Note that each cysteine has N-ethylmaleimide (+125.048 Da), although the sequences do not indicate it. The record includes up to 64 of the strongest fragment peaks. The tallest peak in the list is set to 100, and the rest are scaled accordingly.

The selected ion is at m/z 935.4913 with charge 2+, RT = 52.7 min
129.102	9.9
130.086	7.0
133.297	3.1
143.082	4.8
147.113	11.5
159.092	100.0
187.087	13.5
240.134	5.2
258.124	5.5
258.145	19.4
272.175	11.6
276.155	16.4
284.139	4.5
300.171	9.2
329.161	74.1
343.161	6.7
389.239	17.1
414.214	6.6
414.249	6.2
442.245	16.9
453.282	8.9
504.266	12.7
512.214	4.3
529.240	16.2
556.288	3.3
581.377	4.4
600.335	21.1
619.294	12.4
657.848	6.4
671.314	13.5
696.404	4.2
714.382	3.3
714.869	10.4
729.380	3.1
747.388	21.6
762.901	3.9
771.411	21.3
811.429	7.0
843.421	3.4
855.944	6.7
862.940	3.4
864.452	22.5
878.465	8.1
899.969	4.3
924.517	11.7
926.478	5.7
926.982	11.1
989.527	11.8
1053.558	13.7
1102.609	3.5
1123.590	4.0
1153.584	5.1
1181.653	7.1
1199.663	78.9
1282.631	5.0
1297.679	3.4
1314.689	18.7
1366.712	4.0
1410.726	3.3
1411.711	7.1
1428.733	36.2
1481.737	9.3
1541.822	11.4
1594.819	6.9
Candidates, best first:
1. AAWLNDPLK[GG]KDDIEK, very high
Chemical formula: C83H132N22O27 | Calculated mass: 1868.9632 Da | Precursor error: +2.6 ppm | Cleavages seen: 14 of 14 | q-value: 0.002 | Protein match: Arrestin C-terminal-like domain-containing protein (arrd-25, Q17624) | Position in protein: 54-68 | Species: Caenorhabditis elegans | Order not shown by the fragments: none
Marked peaks: y1 = 147.113; y2 = 276.155; y3 = 389.239; y4 = 504.266; y5 = 619.294; y6 = 747.388; y7 = 989.527; y8 = 1102.609; y9 = 1199.663; y9^2 = 600.335; y10 = 1314.689; y10^2 = 657.848; y11 = 1428.733; y11^2 = 714.869; y12 = 1541.822; y12^2 = 771.411; y13^2 = 864.452; y14^2 = 899.969; b2 = 143.082; b3 = 329.161; b4 = 442.245; b5 = 556.288; b6 = 671.314; b9 = 1123.590; b11 = 1366.712; b12 = 1481.737; b13 = 1594.819; y1-18 = 129.102; y1-17 = 130.086; y2-18 = 258.145; y6-18 = 729.380; y9-18 = 1181.653; y11-18 = 1410.726; y11-17 = 1411.711; y12-17^2 = 762.901; y13-17^2 = 855.944; a4 = 414.249; prec-18^2 = 926.478; prec-17^2 = 926.982; internal AW = 258.124; internal WL-28 = 272.175; internal WL = 300.171; internal LND = 343.161; internal WLN = 414.214; internal PLK[GG] = 453.282; internal WLND = 529.240; internal PLK[GG]K = 581.377; internal PLK[GG]KD = 696.404; internal PLK[GG]KDD = 811.429; Imm-W = 159.092

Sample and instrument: The specimen is from Caenorhabditis elegans. Worms lysed in urea, trypsin digested, diGly (K-ε-GG) antibody enrichment of Ub-peptides, C18 StageTip cleanup, label-free LC-MS/MS on Q Exactive Plus. The sample: material: whole worms; genotype: wild type; time: day 5 of adulthood; extract: diGly (K-ε-GG) peptide enrichment; treatment: rpn-6 RNAi. Cleavage enzyme: trypsin. The technique used to fragment the peptides was HCD.